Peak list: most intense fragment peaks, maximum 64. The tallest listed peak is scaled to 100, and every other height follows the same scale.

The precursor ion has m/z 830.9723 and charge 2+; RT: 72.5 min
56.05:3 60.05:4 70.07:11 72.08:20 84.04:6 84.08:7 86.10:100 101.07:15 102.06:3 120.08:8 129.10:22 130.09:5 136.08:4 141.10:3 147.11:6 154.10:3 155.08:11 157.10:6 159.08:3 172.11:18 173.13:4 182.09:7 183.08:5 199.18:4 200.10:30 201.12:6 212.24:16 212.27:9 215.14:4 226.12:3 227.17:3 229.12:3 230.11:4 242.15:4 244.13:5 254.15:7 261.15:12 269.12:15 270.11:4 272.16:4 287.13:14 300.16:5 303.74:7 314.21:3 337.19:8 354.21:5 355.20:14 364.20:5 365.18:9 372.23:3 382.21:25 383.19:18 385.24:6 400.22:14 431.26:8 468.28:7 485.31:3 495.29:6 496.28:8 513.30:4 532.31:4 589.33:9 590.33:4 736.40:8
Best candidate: QASLIIDAIFGTGLNK
Probability correct: 0.90
Elemental formula: C75H125N19O23; Calculated mass: 1659.9196 Da; Error: +6.3 ppm; Bonds covered: 10 of 15; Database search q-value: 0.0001; Protein: NAD(P)H-hydrate epimerase (nnrE, A0A3F3HGE1); Species: Fructobacillus tropaeoli; Precursor neutral mass: 1659.930 Da; Order not fixed by the main ion series: Q1-A2, I6-I9, G13-L14
Labelled peaks: 86.10 [L/I immonium]; 200.10 [b_2]; 382.21 [b_4-H2O]; 129.10 [y_1-H2O]; 383.19 [b_4-NH3]; 172.11 [a_2]; 269.12 [b_3-H2O]; 101.07 [a_1]; 287.13 [b_3]; 400.22 [b_4]; 261.15 [y_2]; 589.33 [y_6]; 431.26 [y_4]; 120.08 [F immonium]; 736.40 [y_7]; 496.28 [b_5-NH3]; 254.15 [internal-ASL-H2O]; 182.09 [b_2-H2O]; 84.08 [K-NH3 immonium]; 385.24 [internal-ASLI]; 147.11 [y_1]; 84.04 [Q-NH3 immonium]; 201.12 [internal-SL]; 495.29 [b_5-H2O]; 183.08 [b_2-NH3]; 244.13 [y_2-NH3]; 130.09 [y_1-NH3]; 300.16 [internal-IDA]; 513.30 [b_5]; 272.16 [internal-ASL]; 199.18 [internal-LI-CO]; 532.31 [y_5]; 173.13 [internal-SL-CO]; 270.11 [b_3-NH3]; 60.05 [S immonium]; 229.12 [internal-ID]; 159.08 [internal-AS]; 314.21 [internal-SLI]; 372.23 [a_4]; 485.31 [a_5]; 227.17 [internal-LI]

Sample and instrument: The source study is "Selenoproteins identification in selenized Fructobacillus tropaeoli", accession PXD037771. Origin (species): Fructobacillus tropaeoli. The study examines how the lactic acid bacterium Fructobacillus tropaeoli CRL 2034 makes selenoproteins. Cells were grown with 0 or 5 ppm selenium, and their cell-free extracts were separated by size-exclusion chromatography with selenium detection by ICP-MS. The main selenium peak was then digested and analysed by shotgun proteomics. Sample details: strain: CRL 2034; material: cell-free extract; medium: MRSf; time: 24 h growth; extract: size-exclusion chromatography selenium peak fraction, trypsin digest. The digesting enzyme was trypsin. The peptide ions were fragmented by HCD; the mass spectrometer was Q Exactive HF.